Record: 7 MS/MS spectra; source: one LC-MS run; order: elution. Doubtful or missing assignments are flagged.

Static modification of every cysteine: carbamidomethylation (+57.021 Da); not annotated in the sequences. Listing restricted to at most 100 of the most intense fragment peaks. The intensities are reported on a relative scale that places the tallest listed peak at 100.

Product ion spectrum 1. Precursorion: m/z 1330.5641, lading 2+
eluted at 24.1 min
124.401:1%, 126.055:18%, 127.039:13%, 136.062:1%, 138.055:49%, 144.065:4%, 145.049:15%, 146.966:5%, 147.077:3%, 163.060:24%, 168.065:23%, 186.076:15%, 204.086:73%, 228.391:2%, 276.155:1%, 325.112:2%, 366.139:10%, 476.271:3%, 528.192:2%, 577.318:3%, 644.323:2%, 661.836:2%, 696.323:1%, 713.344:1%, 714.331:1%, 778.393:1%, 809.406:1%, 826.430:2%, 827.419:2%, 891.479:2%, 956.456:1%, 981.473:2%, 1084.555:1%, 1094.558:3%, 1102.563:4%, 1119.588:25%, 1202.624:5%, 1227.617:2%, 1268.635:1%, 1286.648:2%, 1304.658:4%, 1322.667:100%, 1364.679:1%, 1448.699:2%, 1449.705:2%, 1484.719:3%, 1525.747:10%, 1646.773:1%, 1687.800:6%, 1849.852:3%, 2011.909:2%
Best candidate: LDISN[Glycan:HexNAc2Hex7]TSIEK - 0.90
Formula: C105H178N14O64
Explained intensity: 74%
Annotation: 138.055 (ox HexNAc fragment), 144.065 (ox HexNAc fragment), 168.065 (ox HexNAc-2H2O), 186.076 (ox HexNAc-H2O), 204.086 (ox HexNAc), 276.155 (y2), 366.139 (ox HexHexNAc), 476.271 (y4), 528.192 (ox Hex2HexNAc), 577.318 (y5), 644.323 (b6), 661.836 (Y1 2+), 713.344 (b7-H2O), 714.331 (b7-NH3), 778.393 (y7), 826.430 (b8-H2O), 827.419 (b8-NH3), 891.479 (y8), 956.456 (b9-NH3), 1119.588 (Y0), 1322.667 (Y1), 1525.747 (Y2), 1687.800 (Y3), 1849.852 (Y4), 2011.909 (Y5)

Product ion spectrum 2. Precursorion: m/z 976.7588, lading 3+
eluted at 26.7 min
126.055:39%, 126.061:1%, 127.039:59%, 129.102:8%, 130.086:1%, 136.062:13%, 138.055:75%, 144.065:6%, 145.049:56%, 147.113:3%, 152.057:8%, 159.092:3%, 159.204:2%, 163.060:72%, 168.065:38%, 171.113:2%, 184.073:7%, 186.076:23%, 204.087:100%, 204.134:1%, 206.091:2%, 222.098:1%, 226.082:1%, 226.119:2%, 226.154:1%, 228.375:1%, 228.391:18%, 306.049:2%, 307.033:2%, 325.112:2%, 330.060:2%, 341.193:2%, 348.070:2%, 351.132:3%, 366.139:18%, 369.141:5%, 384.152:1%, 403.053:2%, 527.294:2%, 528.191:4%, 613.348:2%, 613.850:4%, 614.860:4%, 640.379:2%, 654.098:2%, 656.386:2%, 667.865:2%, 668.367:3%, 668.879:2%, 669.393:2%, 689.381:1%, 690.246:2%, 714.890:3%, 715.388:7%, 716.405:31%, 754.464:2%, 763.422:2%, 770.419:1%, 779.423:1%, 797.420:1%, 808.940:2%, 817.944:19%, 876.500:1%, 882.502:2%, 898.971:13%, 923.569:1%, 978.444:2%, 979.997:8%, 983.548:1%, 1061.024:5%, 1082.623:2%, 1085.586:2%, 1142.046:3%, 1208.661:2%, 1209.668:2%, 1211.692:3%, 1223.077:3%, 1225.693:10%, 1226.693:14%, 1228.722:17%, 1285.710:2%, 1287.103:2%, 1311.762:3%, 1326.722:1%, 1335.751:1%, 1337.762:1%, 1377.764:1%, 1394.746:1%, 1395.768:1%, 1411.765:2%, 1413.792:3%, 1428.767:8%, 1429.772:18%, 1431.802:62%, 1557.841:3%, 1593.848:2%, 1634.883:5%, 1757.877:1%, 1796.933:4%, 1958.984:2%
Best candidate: N[Glycan:HexNAc2Hex8]STGLLLSVHGK - 0.90
Formula: C117H198N18O67
Explained intensity: 36%
Annotation: 129.102 (y1-H2O), 130.086 (y1-NH3), 138.055 (ox HexNAc fragment), 144.065 (ox HexNAc fragment), 147.113 (y1), 168.065 (ox HexNAc-2H2O), 184.073 (b2-H2O), 186.076 (ox HexNAc-H2O), 204.087 (ox HexNAc), 204.134 (y2), 341.193 (y3), 366.139 (ox HexHexNAc), 527.294 (y5), 528.191 (ox Hex2HexNAc), 613.348 (Y0 2+), 640.379 (y6), 714.890 (Y1 2+), 923.569 (y9), 1225.693 (Y0), 1226.693 (Y0 iso1), 1428.767 (Y1)

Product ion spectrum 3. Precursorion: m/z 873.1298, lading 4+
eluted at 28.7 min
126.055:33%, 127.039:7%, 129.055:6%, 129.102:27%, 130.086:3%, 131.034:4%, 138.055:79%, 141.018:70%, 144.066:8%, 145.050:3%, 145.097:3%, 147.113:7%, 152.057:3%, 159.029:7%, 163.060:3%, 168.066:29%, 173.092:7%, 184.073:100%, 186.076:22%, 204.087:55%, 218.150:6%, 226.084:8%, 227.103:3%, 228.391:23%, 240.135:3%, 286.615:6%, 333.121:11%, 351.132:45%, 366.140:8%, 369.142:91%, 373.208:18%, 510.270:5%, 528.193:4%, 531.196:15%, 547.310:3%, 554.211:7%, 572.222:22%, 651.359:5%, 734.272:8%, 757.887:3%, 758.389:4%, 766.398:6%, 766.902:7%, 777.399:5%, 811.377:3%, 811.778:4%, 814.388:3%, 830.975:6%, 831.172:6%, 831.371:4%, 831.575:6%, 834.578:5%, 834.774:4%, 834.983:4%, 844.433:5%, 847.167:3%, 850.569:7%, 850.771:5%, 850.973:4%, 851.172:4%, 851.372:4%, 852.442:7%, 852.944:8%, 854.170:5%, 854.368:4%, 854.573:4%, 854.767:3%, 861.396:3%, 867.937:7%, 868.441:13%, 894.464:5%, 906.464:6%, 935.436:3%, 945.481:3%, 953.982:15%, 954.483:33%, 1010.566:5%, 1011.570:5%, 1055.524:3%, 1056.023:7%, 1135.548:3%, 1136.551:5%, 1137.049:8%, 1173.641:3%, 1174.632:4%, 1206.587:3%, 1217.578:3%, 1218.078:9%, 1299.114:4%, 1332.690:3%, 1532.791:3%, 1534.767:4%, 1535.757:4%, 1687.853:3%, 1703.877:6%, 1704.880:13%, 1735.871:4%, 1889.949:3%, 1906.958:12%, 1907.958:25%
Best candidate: ATPFN[Glycan:HexNAc4Hex6]YTTGKLHPEK as its M+1 isotope - 0.90
Formula: C146H230N24O73
Explained intensity: 41%
Annotation: 129.102 (y1-H2O), 130.086 (y1-NH3), 138.055 (ox HexNAc fragment), 144.066 (ox HexNAc fragment), 145.097 (a2), 147.113 (y1), 168.066 (ox HexNAc-2H2O), 173.092 (b2), 186.076 (ox HexNAc-H2O), 204.087 (ox HexNAc), 366.140 (ox HexHexNAc), 373.208 (y3), 510.270 (y4), 528.193 (ox Hex2HexNAc), 757.887 (y13-NH3 2+), 758.389 (y13-NH3 2+ iso1), 766.398 (y13 2+), 766.902 (y13 2+ iso1), 852.442 (Y0 2+), 852.944 (Y0 2+ iso1), 935.436 (b9-H2O), 953.982 (Y1 2+), 954.483 (Y1 2+ iso1), 1010.566 (y9), 1011.570 (y9 iso1), 1055.524 (Y2 2+), 1056.023 (Y2 2+ iso1), 1136.551 (Y3 2+), 1137.049 (Y3 2+ iso1), 1173.641 (y10), 1217.578 (Y4 2+), 1218.078 (Y4 2+ iso1), 1703.877 (Y0), 1704.880 (Y0 iso1), 1906.958 (Y1), 1907.958 (Y1 iso1)

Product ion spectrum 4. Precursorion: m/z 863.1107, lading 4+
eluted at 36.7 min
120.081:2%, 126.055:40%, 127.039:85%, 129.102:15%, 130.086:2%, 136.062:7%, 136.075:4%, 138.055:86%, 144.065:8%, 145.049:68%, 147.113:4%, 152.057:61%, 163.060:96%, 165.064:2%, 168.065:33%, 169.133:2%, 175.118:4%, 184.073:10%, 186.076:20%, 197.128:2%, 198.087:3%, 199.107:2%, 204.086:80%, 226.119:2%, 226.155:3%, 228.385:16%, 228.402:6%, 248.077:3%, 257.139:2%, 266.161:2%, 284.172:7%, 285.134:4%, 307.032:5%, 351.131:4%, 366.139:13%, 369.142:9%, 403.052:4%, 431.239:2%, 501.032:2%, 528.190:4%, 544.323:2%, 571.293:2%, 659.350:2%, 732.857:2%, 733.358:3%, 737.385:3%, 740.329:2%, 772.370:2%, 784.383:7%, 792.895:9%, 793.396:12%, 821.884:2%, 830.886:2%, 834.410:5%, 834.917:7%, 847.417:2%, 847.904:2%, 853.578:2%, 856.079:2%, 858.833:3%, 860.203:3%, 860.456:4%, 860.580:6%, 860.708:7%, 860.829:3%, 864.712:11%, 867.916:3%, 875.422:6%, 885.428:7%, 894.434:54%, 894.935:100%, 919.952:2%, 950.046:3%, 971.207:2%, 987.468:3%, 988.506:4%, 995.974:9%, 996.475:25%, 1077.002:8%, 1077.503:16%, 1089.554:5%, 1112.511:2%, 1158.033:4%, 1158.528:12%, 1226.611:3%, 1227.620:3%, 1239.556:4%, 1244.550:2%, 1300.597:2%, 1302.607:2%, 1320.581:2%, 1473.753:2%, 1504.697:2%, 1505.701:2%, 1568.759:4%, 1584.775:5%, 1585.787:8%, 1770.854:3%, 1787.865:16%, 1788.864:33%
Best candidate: MLN[Glycan:HexNAc2Hex9]HTISEDLFHK - 0.90
Formula: C140H225N21O76S
Explained intensity: 49%
Annotation: 120.081 (imm. F), 129.102 (y1-H2O), 130.086 (y1-NH3), 138.055 (ox HexNAc fragment), 144.065 (ox HexNAc fragment), 147.113 (y1), 168.065 (ox HexNAc-2H2O), 186.076 (ox HexNAc-H2O), 204.086 (ox HexNAc), 266.161 (y2-H2O), 284.172 (y2), 366.139 (ox HexHexNAc), 431.239 (y3), 528.190 (ox Hex2HexNAc), 544.323 (y4), 659.350 (y5), 792.895 (Y0 2+), 793.396 (Y0 2+ iso1), 875.422 (y7), 894.434 (Y1 2+), 894.935 (Y1 2+ iso1), 988.506 (y8), 995.974 (Y2 2+), 1077.002 (Y3 2+), 1077.503 (Y3 2+ iso1), 1089.554 (y9), 1158.033 (Y4 2+), 1226.611 (y10), 1227.620 (y10 iso1), 1584.775 (Y0), 1585.787 (Y0 iso1), 1787.865 (Y1), 1788.864 (Y1 iso1)

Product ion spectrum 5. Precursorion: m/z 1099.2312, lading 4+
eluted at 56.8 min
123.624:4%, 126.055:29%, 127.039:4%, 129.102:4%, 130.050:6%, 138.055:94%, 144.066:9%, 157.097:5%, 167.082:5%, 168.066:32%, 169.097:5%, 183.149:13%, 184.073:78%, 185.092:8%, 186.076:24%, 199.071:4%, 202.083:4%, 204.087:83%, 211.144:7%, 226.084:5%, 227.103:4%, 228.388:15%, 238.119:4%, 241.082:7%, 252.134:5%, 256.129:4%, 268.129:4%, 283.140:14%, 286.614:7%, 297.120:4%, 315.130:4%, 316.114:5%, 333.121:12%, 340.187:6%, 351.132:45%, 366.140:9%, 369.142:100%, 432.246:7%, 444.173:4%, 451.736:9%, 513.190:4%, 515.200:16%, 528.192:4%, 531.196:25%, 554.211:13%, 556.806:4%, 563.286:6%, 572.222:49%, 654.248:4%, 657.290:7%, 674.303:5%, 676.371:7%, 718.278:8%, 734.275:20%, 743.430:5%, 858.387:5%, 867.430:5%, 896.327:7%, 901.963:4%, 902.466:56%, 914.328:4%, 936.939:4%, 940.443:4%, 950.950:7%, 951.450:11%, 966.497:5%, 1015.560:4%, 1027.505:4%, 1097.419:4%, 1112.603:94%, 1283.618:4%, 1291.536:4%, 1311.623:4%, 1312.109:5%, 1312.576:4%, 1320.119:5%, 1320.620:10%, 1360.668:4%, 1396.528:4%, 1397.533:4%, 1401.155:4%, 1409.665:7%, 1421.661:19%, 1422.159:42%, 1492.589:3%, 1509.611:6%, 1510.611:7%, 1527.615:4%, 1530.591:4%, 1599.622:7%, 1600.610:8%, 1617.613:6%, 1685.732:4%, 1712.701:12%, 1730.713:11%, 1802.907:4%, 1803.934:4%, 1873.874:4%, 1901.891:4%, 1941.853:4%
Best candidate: SEANHDNSNQTESIPLPELMGEVK plus an N-glycan near 1753 Da; its composition is open, taking the precursor as the M+2 isotope peak - 0.90
Annotation: 129.102 (y1-H2O), 138.055 (ox HexNAc fragment), 144.066 (ox HexNAc fragment), 168.066 (ox HexNAc-2H2O), 186.076 (ox HexNAc-H2O), 199.071 (b2-H2O), 204.087 (ox HexNAc), 297.120 (EAN-H2O internal), 315.130 (EAN internal), 340.187 (LPE internal), 366.140 (ox HexHexNAc), 432.246 (y4), 451.736 (y8 2+), 528.192 (ox Hex2HexNAc), 556.806 (y10 2+), 563.286 (y5), 654.248 (b6), 657.290 (PELMGE internal), 676.371 (y6), 902.466 (y8), 1097.419 (b10), 1112.603 (y10), 1320.119 (Y0 2+), 1320.620 (Y0 2+ iso1), 1396.528 (b13-H2O), 1397.533 (b13-NH3), 1421.661 (Y1 2+), 1422.159 (Y1 2+ iso1), 1509.611 (b14-H2O), 1510.611 (b14-NH3)

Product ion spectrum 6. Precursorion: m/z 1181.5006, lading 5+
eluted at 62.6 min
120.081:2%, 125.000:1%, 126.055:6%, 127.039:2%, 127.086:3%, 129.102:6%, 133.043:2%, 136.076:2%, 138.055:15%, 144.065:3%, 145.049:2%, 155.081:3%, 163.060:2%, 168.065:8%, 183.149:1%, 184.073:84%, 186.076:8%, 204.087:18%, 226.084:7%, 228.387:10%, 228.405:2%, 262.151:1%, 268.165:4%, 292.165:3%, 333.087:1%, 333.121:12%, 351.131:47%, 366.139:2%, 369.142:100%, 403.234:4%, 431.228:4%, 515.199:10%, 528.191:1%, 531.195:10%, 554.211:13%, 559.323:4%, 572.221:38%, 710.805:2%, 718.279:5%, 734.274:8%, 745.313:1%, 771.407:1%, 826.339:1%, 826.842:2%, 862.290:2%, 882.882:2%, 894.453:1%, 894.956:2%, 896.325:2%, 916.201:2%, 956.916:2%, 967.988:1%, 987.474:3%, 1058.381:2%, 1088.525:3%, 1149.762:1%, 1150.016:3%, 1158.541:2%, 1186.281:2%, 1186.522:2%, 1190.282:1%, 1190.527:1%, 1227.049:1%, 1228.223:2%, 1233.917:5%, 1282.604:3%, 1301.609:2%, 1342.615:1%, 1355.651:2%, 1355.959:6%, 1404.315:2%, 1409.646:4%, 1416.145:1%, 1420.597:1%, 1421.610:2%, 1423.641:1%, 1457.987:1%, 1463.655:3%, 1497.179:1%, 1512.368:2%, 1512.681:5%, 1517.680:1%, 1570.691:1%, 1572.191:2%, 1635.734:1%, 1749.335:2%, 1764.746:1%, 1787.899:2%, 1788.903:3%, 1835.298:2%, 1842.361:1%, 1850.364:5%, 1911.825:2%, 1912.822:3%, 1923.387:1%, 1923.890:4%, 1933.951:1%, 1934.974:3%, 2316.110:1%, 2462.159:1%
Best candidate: unassigned

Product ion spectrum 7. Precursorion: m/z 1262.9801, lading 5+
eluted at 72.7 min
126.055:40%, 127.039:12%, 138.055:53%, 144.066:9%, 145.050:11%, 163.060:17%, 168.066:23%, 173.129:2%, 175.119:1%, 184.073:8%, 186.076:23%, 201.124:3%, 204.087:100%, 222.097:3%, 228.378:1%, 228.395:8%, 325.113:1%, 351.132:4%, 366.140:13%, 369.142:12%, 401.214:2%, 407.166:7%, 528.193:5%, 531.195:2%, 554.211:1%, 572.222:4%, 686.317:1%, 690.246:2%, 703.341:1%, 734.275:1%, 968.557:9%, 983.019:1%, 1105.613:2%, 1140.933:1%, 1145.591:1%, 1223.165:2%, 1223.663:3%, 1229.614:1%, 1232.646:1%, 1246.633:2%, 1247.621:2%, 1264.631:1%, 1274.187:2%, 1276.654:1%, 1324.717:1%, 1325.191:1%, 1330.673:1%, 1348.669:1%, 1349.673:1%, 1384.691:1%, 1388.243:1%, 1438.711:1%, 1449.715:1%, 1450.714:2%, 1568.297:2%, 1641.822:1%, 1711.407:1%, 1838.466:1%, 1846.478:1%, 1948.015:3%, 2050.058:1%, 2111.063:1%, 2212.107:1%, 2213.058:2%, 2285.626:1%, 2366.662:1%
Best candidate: none found

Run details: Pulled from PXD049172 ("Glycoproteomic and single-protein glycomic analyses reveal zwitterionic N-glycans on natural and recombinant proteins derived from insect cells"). The study's record names Spodoptera frugiperda and Trichoplusia ni. Qualitative glycoproteomic survey of the native N-glycoproteome of insect cell lines used for recombinant protein production, looking for non-human glycan features such as phosphorylcholine and glucuronic acid. Whole-cell tryptic digests were enriched for glycopeptides by ion-pairing HILIC, and individual fractions were analysed by LC-MS/MS. These runs are fractions of a single pooled Sf9 sample. Sample conditions: strain: Sf9; material: whole cell lysate; medium: IPL-41 medium without additives; time: 4 days; extract: tryptic glycopeptides, IP-HILIC enriched; fraction: IP-HILIC fraction 35. Proteolysis was carried out with trypsin. Run on Orbitrap Exploris 480.